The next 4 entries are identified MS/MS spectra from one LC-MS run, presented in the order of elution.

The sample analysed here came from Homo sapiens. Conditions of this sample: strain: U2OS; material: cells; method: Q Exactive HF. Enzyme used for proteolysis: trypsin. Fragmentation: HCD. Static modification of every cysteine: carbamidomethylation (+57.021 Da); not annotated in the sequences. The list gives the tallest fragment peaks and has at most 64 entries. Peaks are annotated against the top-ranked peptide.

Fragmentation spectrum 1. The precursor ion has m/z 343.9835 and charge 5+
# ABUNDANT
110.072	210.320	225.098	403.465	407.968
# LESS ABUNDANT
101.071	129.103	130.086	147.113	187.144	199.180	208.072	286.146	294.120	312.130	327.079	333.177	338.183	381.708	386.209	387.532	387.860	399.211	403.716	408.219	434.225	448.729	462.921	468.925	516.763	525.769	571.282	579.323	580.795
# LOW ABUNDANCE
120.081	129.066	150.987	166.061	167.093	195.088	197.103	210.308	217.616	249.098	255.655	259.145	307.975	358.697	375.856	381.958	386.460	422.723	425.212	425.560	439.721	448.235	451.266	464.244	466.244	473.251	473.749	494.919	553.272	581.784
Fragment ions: immonium Q at 101.07, immonium H at 110.07, y1-H2O at 129.10, y1-NH3 at 130.09, y1 at 147.11, y3 2+ at 167.09, y4 2+ at 217.62, y5 2+ at 286.15, b3-H2O at 294.12, b3 at 312.13, y3 at 333.18, internal SHL at 338.18, b4 at 425.21, y4 at 434.23, y8-H2O 2+ at 448.24, y8-NH3 2+ at 448.73, internal SHLI at 451.27, b8 2+ at 466.24, y12 3+ at 468.93, b9 2+ at 516.76, y9 2+ at 525.77, y5-H2O at 553.27, y5 at 571.28, y10-H2O 2+ at 580.80
Top candidate: SSHLIQHQTIHTGEK
ID confidence: very high, 98%
Formula: C73H118N24O24
Monoisotopic mass: 1714.8751 Da
Precursor error: +3.5 ppm
Protein match: Zinc finger protein 436 (ZNF436, Q9C0F3)
Residues: 206-220

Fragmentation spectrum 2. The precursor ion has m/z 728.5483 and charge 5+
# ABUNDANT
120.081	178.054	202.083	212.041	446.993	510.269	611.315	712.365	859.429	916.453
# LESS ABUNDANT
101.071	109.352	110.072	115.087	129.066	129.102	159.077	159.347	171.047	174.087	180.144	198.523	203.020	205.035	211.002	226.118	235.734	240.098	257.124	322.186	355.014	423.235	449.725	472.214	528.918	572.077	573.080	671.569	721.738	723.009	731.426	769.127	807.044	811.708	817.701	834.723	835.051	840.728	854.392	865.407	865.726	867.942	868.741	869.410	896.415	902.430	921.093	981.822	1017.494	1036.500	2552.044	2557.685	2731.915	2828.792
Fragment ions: immonium Q at 101.07, immonium H at 110.07, immonium F at 120.08, internal AG at 129.07, internal SA at 159.08, a2 at 174.09, b2 at 202.08, internal QP at 226.12, internal AAGG at 257.12, y2 at 322.19, y3 at 423.24, y8-H2O 2+ at 449.73, y4 at 510.27, y5 at 611.32, y6 at 712.37, b26 3+ at 840.73, y7 at 859.43, y8 at 916.45, y9 at 1017.49
Top candidate: NSSDQSASGPAAGGHHQPLHQSPLSATTGFTTSTFR via the M+1 peak
ID confidence: high, 85%
Other candidates: something unlisted (very low, 15%)
Formula: C153H233N49O55
Monoisotopic mass: 3636.6942 Da
Protein match: Prospero homeobox protein 1 (PROX1, Q92786)
Residues: 446-481

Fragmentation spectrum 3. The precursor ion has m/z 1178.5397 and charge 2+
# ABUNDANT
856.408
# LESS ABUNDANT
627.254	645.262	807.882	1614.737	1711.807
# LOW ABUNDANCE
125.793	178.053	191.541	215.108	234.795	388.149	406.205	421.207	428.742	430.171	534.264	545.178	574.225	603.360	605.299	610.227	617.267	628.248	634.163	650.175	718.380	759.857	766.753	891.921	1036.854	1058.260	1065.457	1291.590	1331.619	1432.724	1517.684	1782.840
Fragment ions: b4 at 388.15, y4 at 406.21, internal PPPE at 421.21, internal GDWA at 430.17, y6 at 534.26, b5 at 574.23, y7 at 605.30, a6 at 617.27, b6-H2O at 627.25, b6-NH3 at 628.25, b6 at 645.26, y8 at 718.38, y17 2+ at 807.88, y18 2+ at 856.41, y19 2+ at 891.92, b10 at 1065.46, y14 at 1291.59, y16 at 1517.68, y17 at 1614.74, y18 at 1711.81, y19 at 1782.84
Top candidate: SQGDWAPPPEGGMEQALAGASSGR
ID confidence: high, 90%
Formula: C98H150N30O36S
Monoisotopic mass: 2355.0550 Da
Precursor error: +4.2 ppm
Protein match: Zinc finger protein 263 (ZNF263, O14978)
Residues: 341-364

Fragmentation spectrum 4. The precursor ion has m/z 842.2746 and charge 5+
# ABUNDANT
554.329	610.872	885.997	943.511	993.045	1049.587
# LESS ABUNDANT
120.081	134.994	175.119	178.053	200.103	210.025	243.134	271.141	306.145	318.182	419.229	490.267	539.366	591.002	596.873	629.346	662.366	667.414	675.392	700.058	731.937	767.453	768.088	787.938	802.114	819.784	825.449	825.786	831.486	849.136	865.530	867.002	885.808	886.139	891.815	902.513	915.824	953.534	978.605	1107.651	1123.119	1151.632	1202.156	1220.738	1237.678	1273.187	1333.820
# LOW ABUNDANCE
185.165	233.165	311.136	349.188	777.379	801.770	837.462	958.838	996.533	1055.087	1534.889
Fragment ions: immonium F at 120.08, y1 at 175.12, internal AQ at 200.10, internal LE at 243.13, internal AQA at 271.14, internal TGF at 306.15, internal GFI at 318.18, internal TGFI at 419.23, b5 at 539.37, b11 2+ at 554.33, y15 3+ at 591.00, b12 2+ at 610.87, y16 3+ at 629.35, y17 3+ at 662.37, b13 2+ at 667.41, y18 3+ at 700.06, b14 2+ at 731.94, b15 2+ at 767.45, y20 3+ at 768.09, y6-H2O at 777.38, y13 2+ at 787.94, y21 3+ at 801.77, y22 3+ at 825.45, y22 3+ M+1 at 825.79, b16 2+ at 831.49, y14 2+ at 837.46, y23 3+ at 849.14, b9 at 865.53, b17 2+ at 867.00, y15 2+ at 886.00, y24 3+ at 891.82, b18 2+ at 902.51, y16 2+ at 943.51, b10 at 978.61, y17 2+ at 993.05, y18 2+ at 1049.59, b21 2+ at 1055.09, b11 at 1107.65, y19 2+ at 1123.12, y20 2+ at 1151.63, y21 2+ at 1202.16, b12 at 1220.74, y22 2+ at 1237.68, y23 2+ at 1273.19, b13 at 1333.82
Top candidate: IGLVRPGTALELLEAQAATGFIVDPVSNLRLPVEEAYKR via the M+1 peak
ID confidence: high, 90%
Formula: C190H313N51O56
Monoisotopic mass: 4205.3212 Da
Protein match: Desmoplakin (DSP, P15924)
Residues: 2280-2318